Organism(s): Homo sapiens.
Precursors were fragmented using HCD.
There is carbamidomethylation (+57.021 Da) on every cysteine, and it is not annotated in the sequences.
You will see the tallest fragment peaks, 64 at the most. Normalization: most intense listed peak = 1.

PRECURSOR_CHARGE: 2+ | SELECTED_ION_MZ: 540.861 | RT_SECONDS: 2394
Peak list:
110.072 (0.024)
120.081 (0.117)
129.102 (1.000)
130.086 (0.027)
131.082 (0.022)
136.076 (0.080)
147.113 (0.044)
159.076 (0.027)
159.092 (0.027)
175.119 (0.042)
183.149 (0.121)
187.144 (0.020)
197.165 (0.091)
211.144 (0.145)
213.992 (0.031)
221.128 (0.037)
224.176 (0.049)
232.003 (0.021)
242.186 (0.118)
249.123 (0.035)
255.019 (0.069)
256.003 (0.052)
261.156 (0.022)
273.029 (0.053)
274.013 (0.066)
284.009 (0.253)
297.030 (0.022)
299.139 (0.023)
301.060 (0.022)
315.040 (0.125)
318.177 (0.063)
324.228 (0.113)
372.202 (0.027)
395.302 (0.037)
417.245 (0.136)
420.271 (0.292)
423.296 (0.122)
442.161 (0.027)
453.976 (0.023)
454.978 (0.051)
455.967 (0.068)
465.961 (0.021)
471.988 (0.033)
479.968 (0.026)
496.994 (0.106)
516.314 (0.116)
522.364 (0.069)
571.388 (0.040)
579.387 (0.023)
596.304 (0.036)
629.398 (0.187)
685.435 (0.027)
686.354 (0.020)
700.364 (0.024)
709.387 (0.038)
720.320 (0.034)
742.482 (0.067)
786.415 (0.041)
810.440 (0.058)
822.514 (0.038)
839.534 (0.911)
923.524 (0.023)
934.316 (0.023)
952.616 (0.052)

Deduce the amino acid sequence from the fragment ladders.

At charge 2+, a precursor m/z of 540.861 gives a neutral mass of 1079.707 Da.

y series, C-terminal residue first, counted from water plus a proton (19.018):
y1 147.113: +128.095 = K
y2 261.156: +114.043 = N
y3 318.177: +57.021 = G
y4 417.245: +99.068 = V
y5 516.314: +99.069 = V
y6 629.398: +113.084 = L/I
y7 742.482: +113.084 = L/I
y8 839.534: +97.052 = P
y9 952.616: +113.082 = L/I
The last y ion falls 128.10 short of MH+, which corresponds to K

The peptide KIPLLVVGNK is the match, with a theoretical mass of 1079.707 Da. The ladders do not distinguish L from I.

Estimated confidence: 99%
Annotation: y1-H2O = 129.102; y1-NH3 = 130.086; y1 = 147.113; b2-H2O = 224.176; b2 = 242.186; y2 = 261.156; y3 = 318.177; b6-NH3++ = 324.228; y4 = 417.245; y8++ = 420.271; internal PLLV = 423.296; y5 = 516.314; internal PLLVV = 522.364; internal PLLVVG = 579.387; y6 = 629.398; y7 = 742.482; y8-NH3 = 822.514; y8 = 839.534; y9 = 952.616